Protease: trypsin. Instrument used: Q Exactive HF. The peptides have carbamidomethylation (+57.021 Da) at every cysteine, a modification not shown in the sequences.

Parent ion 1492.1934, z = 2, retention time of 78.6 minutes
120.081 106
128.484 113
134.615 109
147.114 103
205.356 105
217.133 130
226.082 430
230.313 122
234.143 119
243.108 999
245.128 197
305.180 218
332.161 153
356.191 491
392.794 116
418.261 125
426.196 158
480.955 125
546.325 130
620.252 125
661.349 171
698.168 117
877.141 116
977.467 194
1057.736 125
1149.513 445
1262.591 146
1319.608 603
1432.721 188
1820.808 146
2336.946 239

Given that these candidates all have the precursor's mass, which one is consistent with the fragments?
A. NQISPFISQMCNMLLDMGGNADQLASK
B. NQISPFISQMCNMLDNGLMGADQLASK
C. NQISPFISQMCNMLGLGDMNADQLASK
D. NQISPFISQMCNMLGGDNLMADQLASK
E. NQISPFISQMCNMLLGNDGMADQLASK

The peptide is NQISPFISQMCNMLGLGDMNADQLASK (C). Number of matched b and y ions: 10 for A, 10 for B, 13 for C, 11 for D and 11 for E.

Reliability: near certain
Peak annotations: imm F (120.081) | y1+ (147.114) | PF-CO internal (217.133) | b2-NH3+ (226.082) | y2+ (234.143) | b2+ (243.108) | PF internal (245.128) | y3+ (305.180) | SPF internal (332.161) | b3+ (356.191) | y4+ (418.261) | b4-NH3+ (426.196) | y5+ (546.325) | y6+ (661.349) | y9+ (977.467) | y11+ (1149.513) | y12+ (1262.591) | y13+ (1319.608) | y14+ (1432.721) | y17-NH3+ (1820.808)